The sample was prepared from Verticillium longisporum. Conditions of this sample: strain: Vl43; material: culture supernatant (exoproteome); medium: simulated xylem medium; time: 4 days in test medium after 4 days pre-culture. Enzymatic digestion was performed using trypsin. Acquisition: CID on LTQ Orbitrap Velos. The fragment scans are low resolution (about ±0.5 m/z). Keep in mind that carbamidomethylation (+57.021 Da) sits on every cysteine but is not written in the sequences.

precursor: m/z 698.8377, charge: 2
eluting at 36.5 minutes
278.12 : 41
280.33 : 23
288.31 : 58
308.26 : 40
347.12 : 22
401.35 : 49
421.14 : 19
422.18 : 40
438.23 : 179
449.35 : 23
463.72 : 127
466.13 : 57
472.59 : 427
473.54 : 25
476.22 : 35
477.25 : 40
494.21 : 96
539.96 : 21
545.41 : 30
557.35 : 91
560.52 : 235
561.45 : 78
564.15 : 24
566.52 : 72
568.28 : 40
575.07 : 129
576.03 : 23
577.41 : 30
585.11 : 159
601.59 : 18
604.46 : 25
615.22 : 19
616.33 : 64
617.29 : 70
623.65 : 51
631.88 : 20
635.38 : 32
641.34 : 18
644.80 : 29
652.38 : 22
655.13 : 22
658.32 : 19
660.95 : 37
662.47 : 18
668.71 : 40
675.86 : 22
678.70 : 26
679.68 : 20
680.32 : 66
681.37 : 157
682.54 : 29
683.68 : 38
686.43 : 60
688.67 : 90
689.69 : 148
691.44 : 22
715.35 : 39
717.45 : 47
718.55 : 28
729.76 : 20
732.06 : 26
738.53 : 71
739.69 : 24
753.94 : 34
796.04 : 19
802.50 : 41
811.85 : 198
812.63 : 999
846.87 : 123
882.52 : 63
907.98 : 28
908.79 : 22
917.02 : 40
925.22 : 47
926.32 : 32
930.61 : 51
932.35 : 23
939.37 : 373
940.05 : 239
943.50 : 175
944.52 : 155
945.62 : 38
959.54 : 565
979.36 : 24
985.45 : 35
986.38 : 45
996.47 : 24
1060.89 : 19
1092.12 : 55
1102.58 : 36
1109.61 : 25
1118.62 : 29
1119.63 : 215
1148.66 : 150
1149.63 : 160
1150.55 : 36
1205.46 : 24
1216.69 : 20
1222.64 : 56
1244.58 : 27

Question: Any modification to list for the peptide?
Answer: None to report.

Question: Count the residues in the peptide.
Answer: 11 residues.

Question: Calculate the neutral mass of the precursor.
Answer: It comes to 1395.661 Da, via (m/z − 1.00728) × 2.

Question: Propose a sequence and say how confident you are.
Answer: YNCFPNEAIIR, probability 0.99

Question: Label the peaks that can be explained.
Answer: 288.31 y2, 401.35 y3, 472.59 y4, 812.63 y7, 959.54 y8, 1119.63 y9, 560.52 y9(2+), 278.12 b2, 438.23 b3, 585.11 b4, 996.47 b8, 1109.61 b9, 1222.64 b10, 1102.58 y9-NH3, 421.14 b3-NH3, 568.28 b4-NH3, 979.36 b8-NH3, 557.35 a4, 689.69 precursor-H2O(2+), 473.54 y4 M+1

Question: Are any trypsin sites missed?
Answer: Zero.

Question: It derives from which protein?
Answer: Alpha-galactosidase (BN1708_011350, A0A0G4L0C7), residues 42 to 52; it is shared, with other genes numbering 3.